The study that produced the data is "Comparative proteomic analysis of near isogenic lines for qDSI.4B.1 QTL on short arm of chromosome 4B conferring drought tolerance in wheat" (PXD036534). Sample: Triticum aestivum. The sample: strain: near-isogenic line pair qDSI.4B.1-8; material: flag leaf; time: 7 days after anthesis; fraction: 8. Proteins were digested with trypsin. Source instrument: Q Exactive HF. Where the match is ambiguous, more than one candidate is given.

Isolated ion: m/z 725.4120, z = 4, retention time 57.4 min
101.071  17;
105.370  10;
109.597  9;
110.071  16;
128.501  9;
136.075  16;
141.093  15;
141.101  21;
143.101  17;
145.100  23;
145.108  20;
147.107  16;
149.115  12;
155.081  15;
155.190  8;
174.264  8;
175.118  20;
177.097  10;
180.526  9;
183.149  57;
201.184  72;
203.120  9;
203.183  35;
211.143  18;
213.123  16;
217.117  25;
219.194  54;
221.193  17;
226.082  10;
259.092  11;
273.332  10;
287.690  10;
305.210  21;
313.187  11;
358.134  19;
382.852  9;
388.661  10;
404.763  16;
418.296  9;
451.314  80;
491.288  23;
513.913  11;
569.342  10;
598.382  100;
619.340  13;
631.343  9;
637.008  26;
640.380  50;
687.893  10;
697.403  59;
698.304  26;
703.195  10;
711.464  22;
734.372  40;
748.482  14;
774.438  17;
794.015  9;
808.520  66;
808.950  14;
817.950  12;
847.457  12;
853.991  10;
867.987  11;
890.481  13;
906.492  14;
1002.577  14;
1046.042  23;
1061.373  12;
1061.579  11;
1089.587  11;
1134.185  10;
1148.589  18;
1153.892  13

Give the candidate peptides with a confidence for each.
(itraq8)-WQDIK(itraq8)NPGSVNQDPIFK(itraq8) [very high, 99%]

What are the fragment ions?
ion	m/z
y1+	451.314
y2+	598.382
y3+	711.464
y4+	808.520
y4++	404.763
b1+	491.288
b2+	619.340
b3+	734.372
b4+	847.457
b5++	640.380
b6++	697.403
b8++	774.438
b9++	817.950
b13++	1046.042
b9-H2O++	808.950
int(NQD)	358.134
Q immonium	101.071
tag ion	305.210

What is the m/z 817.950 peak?
The peak at m/z 817.950 is b9++: the first 9 residues (WQDIKNPGS), charge 2+.

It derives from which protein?
Chlorophyll a-b binding protein, chloroplastic (CFC21_066034, A0A9R1H6R2), residues 150 to 166; number of other genes with the same peptide: 1.